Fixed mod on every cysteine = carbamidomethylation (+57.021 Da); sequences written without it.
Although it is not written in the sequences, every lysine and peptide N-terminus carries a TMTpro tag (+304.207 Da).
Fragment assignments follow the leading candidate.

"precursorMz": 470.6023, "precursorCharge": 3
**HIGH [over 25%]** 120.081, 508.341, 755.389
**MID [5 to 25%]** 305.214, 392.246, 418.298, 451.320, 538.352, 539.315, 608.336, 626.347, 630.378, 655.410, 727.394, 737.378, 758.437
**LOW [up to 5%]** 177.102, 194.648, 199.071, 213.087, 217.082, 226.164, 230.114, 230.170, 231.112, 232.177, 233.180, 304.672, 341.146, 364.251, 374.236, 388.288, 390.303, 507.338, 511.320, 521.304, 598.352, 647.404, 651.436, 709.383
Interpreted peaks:
ion	m/z
y1	451.320
y1(2+)	226.164
y2	508.341
y3	655.410
b1	392.246
b2	539.315
b3	626.347
b4	755.389
b2-H2O	521.304
b3-H2O	608.336
b4-H2O	737.378
a1	364.251
a2	511.320
a3	598.352
a4	727.394
int(SE-H2O)	199.071
int(SE)	217.082
F immonium	120.081
intact tag	305.214
Top hit: SFSEFGK
Chance of being right: 0.99
Close rivals: none
Matched intensity: 80% | Cleavages seen: 6 of 6 | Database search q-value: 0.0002 | Observed mass: 1408.785 Da

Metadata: Sampled organism(s): Rattus norvegicus. Sample details: material: hippocampus; time: aged (70 weeks old at start); tmt mix: ethanol gavage and water gavage rats; fraction: 8. Protein digestion was performed with trypsin. The instrument in this experiment was Q Exactive HF.